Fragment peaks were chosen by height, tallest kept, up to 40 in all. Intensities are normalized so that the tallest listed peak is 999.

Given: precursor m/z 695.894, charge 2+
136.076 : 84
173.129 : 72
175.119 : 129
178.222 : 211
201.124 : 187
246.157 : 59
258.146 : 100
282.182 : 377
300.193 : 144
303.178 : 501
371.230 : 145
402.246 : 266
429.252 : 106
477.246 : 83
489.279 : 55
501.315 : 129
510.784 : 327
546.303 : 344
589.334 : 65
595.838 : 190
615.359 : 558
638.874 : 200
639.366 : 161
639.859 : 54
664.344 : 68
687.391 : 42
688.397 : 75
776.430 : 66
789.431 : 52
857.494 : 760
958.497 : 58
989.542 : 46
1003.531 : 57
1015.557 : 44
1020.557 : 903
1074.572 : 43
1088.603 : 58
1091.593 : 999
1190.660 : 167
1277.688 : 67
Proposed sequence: LSVAYK[GG]NVVGAR
Match probability: 0.99
Modifications: a diglycine remnant of ubiquitin on K6
Matched intensity: 87%
Observed mass: 1389.773 Da
Termini: one end was not made by the enzyme
Residues the ladder does not order: none
Peak labels:
175.119: y1
246.157: y2
303.178: y3
402.246: y4
501.315: y5
615.359: y6
857.494: y7
429.252: y7^2
1020.557: y8
510.784: y8^2
1091.593: y9
546.303: y9^2
1190.660: y10
595.838: y10^2
1277.688: y11
201.124: b2
300.193: b3
371.230: b4
776.430: b6
989.542: b8
1088.603: b9
1003.531: y8-NH3
1074.572: y9-NH3
282.182: b3-H2O
173.129: a2
258.146: int SVA
477.246: int AYK[GG]
136.076: immonium Y

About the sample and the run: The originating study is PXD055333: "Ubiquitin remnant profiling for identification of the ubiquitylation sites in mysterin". Species of origin: Homo sapiens. Sample conditions: strain: HEK293T; material: cells; genotype: mysterin wild type overexpression; extract: K-ε-GG ubiquitin remnant peptide enrichment. Digestion protease: trypsin. Note that the data were acquired on Orbitrap Fusion Lumos with HCD fragmentation.